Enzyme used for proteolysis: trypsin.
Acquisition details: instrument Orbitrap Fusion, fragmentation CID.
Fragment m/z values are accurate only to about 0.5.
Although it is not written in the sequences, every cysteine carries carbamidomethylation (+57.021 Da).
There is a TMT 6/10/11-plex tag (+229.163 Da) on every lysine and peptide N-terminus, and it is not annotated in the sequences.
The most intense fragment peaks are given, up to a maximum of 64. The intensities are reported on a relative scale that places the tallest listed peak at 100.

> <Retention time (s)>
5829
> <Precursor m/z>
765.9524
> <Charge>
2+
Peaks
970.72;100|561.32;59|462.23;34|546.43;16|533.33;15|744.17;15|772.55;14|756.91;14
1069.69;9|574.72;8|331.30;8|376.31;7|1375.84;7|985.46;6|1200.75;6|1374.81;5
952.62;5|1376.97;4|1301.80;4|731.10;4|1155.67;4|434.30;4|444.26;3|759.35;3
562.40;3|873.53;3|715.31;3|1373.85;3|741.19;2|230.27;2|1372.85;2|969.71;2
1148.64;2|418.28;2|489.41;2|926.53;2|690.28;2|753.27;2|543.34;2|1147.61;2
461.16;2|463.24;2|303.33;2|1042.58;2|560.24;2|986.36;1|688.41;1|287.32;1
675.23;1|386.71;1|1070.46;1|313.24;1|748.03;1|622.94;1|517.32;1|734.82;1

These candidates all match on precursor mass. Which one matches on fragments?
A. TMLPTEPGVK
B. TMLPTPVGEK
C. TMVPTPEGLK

Select C (TMVPTPEGLK). The counts of b and y ions that match are 6 for A, 8 for B and 17 for C.

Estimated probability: 99%
Assignments:
376.31 → y1
489.41 → y2
546.43 → y3
772.55 → y5
873.53 → y6
970.72 → y7
1069.69 → y8
1200.75 → y9
331.30 → b1
462.23 → b2
561.32 → b3
759.35 → b5
985.46 → b7
1042.58 → b8
1155.67 → b9
952.62 → y7-H2O
444.26 → b2-H2O
543.34 → b3-H2O
434.30 → a2
533.33 → a3
756.91 → precursor-H2O²⁺
463.24 → b2 isotope
562.40 → b3 isotope
986.36 → b7 isotope